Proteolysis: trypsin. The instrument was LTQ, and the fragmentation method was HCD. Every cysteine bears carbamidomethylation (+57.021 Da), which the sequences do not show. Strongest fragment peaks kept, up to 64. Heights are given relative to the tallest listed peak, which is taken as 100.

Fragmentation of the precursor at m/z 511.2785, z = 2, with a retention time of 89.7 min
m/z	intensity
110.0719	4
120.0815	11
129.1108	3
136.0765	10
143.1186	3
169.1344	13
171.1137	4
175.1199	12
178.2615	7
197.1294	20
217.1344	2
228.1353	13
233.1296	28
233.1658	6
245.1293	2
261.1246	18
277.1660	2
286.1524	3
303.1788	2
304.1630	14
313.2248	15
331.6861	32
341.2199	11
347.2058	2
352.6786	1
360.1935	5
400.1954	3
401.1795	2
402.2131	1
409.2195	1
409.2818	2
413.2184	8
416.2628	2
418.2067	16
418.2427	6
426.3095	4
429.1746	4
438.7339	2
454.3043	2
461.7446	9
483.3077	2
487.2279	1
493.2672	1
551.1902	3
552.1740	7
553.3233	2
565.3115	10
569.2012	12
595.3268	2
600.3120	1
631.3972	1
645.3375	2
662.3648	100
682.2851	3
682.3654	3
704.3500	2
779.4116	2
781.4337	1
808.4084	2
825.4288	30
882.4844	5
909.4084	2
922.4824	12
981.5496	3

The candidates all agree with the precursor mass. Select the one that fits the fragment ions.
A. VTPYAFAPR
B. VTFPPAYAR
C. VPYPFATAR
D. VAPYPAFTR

C, i.e. VPYPFATAR. Matched b and y fragment ions: 3 for A, 4 for B, 12 for C and 4 for D.

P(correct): 99%
Interpreted peaks:
y1 175.1199
y3 347.2058
y4 418.2427
y5 565.3115
y6 662.3648
y6(2+) 331.6861
y7 825.4288
y7(2+) 413.2184
y8 922.4824
y8(2+) 461.7446
b2 197.1294
b3 360.1935
y6-NH3 645.3375
y7-NH3 808.4084
a2 169.1344
PF-CO internal 217.1344
PY-CO internal 233.1296
PF internal 245.1293
PY internal 261.1246
immonium F 120.0815
immonium Y 136.0765